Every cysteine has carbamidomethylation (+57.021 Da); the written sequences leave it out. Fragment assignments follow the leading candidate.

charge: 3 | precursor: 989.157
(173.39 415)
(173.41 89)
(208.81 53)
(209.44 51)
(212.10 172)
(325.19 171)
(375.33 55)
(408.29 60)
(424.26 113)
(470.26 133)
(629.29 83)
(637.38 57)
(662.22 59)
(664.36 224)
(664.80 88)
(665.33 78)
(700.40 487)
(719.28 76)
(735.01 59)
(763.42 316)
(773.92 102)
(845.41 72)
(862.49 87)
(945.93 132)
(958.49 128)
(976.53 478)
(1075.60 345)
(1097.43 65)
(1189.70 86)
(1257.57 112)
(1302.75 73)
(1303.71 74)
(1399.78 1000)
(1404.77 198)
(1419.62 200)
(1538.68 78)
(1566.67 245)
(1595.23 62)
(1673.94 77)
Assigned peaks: y6 (664.36), y7 +V (763.42), y8 +V (862.49), y9 +N (976.53), y10 +V (1075.60), y12 +NL (1302.75), y13 +P (1399.78), y13 2+ (700.40), y14 2+ +F (773.92), b5 (470.26), b8 +VM[Oxidation]E (845.41), b9 +L (958.49), b13 (1419.62), b14 +F (1566.67), a14 (1538.68), PN internal (212.10), PNL internal (325.19), PNLV internal (424.26)
Top hit: ALEGVVM[Oxidation]ELDDCAFPNLVNVVTTSDLK
Chance of being right: 90%
Theoretical neutral mass: 2964.4460 Da
Intensity explained: 69%
Protein's organism: Ferrimicrobium acidiphilum
Measured neutral mass: 2964.449 Da
Residues whose order the peaks leave open: A1-V5, V6-E8, D10-A13, N16-L17, T22-K27

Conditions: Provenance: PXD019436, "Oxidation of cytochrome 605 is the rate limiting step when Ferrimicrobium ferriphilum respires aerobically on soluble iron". In terms of species, the sample is from Ferrimicrobium acidiphilum DSM 19497. Recorded for this sample: run type: fraction series; strain: DSM 19497; material: cells; fraction: basic reverse phase fraction 12. Digestion: trypsin. Mass spectrometer Orbitrap Fusion, fragmentation HCD.